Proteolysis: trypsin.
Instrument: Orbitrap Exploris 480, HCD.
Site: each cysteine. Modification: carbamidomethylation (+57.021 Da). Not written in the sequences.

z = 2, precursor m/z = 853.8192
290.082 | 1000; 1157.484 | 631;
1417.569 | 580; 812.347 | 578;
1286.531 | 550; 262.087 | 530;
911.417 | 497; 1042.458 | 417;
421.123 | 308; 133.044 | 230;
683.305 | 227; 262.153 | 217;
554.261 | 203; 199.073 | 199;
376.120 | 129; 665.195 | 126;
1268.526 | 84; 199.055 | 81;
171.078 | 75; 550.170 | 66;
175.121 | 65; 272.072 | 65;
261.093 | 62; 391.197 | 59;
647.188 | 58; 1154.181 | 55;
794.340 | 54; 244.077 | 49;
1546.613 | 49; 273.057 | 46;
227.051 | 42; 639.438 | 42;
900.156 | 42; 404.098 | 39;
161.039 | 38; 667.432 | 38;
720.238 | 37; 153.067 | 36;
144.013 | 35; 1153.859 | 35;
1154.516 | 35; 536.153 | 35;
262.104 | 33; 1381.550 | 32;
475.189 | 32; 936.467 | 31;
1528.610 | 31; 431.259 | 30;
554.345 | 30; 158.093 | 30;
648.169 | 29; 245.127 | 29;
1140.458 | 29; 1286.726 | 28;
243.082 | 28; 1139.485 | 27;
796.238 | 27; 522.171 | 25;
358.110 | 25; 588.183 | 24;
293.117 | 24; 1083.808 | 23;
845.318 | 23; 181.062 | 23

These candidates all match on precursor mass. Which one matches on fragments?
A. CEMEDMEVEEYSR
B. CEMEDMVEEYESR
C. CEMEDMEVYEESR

Option B.

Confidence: confident
Annotation: [(290.082, "b(2)+"), (1157.484, "y(9)+"), (1417.569, "y(11)+"), (812.347, "y(6)+"), (1286.531, "y(10)+"), (262.087, "a(2)+"), (911.417, "y(7)+"), (1042.458, "y(8)+"), (421.123, "b(3)+"), (133.044, "a(1)+"), (683.305, "y(5)+"), (262.153, "y(2)+"), (554.261, "y(4)+"), (376.120, "int. MED"), (665.195, "b(5)+"), (1268.526, "y(10)-H2O+"), (550.170, "b(4)+"), (175.121, "y(1)+"), (272.072, "b(2)-H2O+"), (261.093, "int. EM"), (391.197, "y(3)+"), (647.188, "b(5)-H2O+"), (794.340, "y(6)-H2O+"), (1546.613, "y(12)+"), (475.189, "int. EDMV"), (1528.610, "y(12)-H2O+"), (158.093, "y(1)-NH3+"), (245.127, "y(2)-NH3+"), (1140.458, "y(9)-NH3+"), (243.082, "int. EM-H2O"), (1139.485, "y(9)-H2O+"), (796.238, "b(6)+"), (522.171, "a(4)+"), (358.110, "int. MED-H2O"), (293.117, "int. EY"), (845.318, "precursor-NH3++")]